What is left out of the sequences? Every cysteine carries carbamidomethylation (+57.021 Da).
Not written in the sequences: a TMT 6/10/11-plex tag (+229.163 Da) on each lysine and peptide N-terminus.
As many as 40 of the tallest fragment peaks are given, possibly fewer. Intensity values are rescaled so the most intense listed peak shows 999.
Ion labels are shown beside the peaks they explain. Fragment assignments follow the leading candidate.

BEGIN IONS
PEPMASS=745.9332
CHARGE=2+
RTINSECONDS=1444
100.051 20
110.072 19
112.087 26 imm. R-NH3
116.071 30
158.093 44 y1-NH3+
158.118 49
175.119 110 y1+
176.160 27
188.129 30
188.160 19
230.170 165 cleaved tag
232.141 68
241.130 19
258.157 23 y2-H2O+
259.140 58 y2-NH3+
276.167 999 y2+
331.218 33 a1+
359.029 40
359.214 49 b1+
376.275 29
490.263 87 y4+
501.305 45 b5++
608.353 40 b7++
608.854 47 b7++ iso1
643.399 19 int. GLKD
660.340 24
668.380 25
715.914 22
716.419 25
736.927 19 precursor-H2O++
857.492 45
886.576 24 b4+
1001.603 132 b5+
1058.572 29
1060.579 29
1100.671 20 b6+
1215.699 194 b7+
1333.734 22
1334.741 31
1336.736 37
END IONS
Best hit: EGLKDVDTR [very strong]
PTMs: only the fixed ones
Formula: C58[13C]8H113N15[15N]2O21
Theoretical neutral mass: 1489.8506 Da
Matched intensity: 77%
Protein's organism: Mus musculus
Observed mass: 1489.852 Da

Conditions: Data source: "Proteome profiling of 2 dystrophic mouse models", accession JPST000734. The biological material was derived from Mus musculus. The sample: strain: C57BL/6 background; material: tibialis anterior muscle; health: mixed: healthy and Duchenne muscular dystrophy models; time: 80 weeks of age; multiplexed genotypes: wild type, mdx, mdx52 (3 mice each); fraction: IEF fraction 46. Proteins were digested with trypsin. Mass spectrometer: Q Exactive. Fragmentation method: HCD.